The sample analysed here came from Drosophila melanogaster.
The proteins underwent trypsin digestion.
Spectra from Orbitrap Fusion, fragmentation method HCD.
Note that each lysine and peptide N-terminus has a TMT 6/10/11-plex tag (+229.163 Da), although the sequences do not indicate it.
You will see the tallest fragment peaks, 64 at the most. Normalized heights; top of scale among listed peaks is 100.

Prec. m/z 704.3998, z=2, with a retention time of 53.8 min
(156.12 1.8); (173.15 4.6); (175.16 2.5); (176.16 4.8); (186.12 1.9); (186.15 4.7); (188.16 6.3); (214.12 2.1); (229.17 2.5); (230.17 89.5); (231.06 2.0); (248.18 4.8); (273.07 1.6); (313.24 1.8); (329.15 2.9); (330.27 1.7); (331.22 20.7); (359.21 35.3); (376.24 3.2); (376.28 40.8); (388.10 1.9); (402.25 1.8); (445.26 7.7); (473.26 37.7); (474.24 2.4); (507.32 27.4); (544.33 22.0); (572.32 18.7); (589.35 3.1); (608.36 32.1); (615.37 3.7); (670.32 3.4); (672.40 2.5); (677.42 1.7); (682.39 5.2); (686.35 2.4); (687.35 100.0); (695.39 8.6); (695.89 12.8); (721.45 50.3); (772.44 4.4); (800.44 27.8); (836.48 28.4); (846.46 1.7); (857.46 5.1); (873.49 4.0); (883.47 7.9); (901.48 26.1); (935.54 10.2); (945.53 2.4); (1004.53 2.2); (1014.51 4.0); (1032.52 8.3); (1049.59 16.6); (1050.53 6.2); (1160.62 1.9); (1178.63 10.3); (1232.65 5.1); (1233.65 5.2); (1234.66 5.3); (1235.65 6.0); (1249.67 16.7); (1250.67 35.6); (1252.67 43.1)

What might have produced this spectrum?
{"ENVDLTMK": "99%"}

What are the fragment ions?
186.12 is int. NV-CO | 214.12 is int. NV | 230.17 is tag ion | 329.15 is int. NVD | 331.22 is a1 | 359.21 is b1 | 376.28 is y1 | 445.26 is a2 | 473.26 is b2 | 507.32 is y2 | 544.33 is a3 | 572.32 is b3 | 608.36 is y3 | 670.32 is b4-NH3 | 687.35 is b4 | 695.39 is p-H2O^2 | 695.89 is p-NH3^2 | 721.45 is y4 | 772.44 is a5 | 800.44 is b5 | 836.48 is y5 | 873.49 is a6 | 883.47 is b6-H2O | 901.48 is b6 | 935.54 is y6 | 1004.53 is a7 | 1014.51 is b7-H2O | 1032.52 is b7 | 1049.59 is y7